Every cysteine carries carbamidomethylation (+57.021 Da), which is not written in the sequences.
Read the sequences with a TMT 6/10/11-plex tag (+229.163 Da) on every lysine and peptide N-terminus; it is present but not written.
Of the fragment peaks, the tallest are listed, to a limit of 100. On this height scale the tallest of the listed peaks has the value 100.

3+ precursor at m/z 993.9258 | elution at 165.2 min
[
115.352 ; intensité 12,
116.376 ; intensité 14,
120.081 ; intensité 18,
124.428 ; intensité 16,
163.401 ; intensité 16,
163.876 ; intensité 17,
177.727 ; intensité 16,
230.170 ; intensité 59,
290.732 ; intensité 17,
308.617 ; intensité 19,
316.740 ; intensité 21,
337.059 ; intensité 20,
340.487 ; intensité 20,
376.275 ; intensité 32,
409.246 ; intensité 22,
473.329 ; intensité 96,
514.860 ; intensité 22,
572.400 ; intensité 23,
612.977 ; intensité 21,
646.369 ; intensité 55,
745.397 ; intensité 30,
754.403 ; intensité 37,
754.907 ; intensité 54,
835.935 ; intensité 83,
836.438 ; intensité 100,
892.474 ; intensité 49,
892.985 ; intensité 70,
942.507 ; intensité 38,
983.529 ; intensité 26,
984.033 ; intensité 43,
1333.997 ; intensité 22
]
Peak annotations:
ion	m/z
y1 +K	376.275
y2 +P	473.329
y3 +V	572.400
b3++ +KDD	409.246
b7++	646.369
b9++ +SE	754.403
b10++ +Y	835.935
b11++ +L	892.474
b9-H2O++	745.397
b13-H2O++	983.529
b13-NH3++	984.033
Imm-F	120.081
whole tag	230.170
b9++ iso1	754.907
b10++ iso1	836.438
Match: KDDFVLDSEYLVTLLVVVPK - fairly confident
Modifications: only the fixed ones
Chemical formula: C132[13C]12H234N25[15N]3O38
Theoretical neutral mass: 2978.7552 Da
Mass error: +0.1 ppm
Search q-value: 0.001
Protein match: V-type proton ATPase subunit C (ATP6V1C1, A0ABI7Y5Y2)
Position in protein: 172-191
Taxon: Felis catus
Residues whose order the peaks leave open: K1-D3, F4-D7, S8-E9, V12-V17

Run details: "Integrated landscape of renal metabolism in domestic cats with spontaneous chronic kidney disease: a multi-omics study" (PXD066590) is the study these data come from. The sample material stems from Felis catus. Sample conditions: material: kidney medulla. Protein cleavage by trypsin. Instrument: Orbitrap Fusion Lumos.